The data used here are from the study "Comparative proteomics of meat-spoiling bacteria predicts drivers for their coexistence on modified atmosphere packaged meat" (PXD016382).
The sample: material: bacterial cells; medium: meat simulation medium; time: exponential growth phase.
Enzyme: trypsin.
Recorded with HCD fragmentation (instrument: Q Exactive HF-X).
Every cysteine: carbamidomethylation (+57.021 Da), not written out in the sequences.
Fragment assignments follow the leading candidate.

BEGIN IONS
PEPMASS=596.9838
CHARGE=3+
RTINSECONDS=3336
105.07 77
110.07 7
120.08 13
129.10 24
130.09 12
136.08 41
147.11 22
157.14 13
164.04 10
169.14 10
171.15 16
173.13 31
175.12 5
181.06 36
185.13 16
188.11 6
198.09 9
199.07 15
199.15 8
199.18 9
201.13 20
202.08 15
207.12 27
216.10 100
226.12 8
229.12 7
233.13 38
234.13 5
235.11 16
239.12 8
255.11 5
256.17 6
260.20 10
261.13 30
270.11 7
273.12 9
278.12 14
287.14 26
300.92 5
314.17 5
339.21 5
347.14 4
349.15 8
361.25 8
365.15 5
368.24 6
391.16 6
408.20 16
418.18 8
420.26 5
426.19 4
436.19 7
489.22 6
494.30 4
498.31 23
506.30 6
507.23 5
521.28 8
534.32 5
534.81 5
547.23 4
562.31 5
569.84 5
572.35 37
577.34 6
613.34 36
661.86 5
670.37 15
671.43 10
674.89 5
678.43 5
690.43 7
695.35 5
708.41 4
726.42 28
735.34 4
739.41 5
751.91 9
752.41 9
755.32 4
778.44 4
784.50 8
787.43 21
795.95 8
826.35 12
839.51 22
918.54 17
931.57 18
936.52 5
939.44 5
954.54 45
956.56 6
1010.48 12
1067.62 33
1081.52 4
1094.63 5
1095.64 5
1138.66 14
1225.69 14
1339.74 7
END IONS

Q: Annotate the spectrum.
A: 147.11 y1 +K, 260.20 y2 +I, 361.25 y3 +T, 498.31 y4 +H, 613.34 y5 +D, 726.42 y6 +L, 839.51 y7 +L, 420.26 y7++, 954.54 y8 +D, 1067.62 y9 +L, 534.32 y9++, 1138.66 y10 +A, 569.84 y10++, 1225.69 y11 +S, 1339.74 y12 +N, 670.37 y12++, 751.91 y13++ +Y, 787.43 y14++ +A, 216.10 b2 +SQ, 287.14 b3 +A, 129.10 y1-H2O, 130.09 y1-NH3, 708.41 y6-H2O, 936.52 y8-H2O, 661.86 y12-NH3++, 198.09 b2-H2O, 199.07 b2-NH3, 270.11 b3-NH3, 547.23 b5-NH3, 188.11 a2, 157.14 AL-CO internal, 185.13 AL internal, 201.13 LD-CO internal, 202.08 NS internal, 207.12 AY-CO internal, 229.12 LD internal, 235.11 AY internal, 239.12 HT internal, 255.11 NSA-H2O internal, 273.12 NSA internal, 278.12 YN internal, 347.14 YNS-H2O internal, 349.15 AYN internal, 365.15 YNS internal, 436.19 AYNS internal, 110.07 imm(H), 136.08 imm(Y), 752.41 y13++ 13C

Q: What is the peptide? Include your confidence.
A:
* SQAYNSALDLLDHTIK (0.99)

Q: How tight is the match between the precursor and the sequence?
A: The calculated m/z comes out at 596.9757, for an error of +13.5 ppm.

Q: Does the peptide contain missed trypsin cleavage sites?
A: The peptide contains none.

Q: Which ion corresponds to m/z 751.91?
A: At m/z 751.91 the ion is y13++, which denotes the last 13 residues (YNSALDLLDHTIK), charge 2+.

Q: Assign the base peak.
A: The ion b2 accounts for m/z 216.10: the first 2 residues (SQ), charge 1+.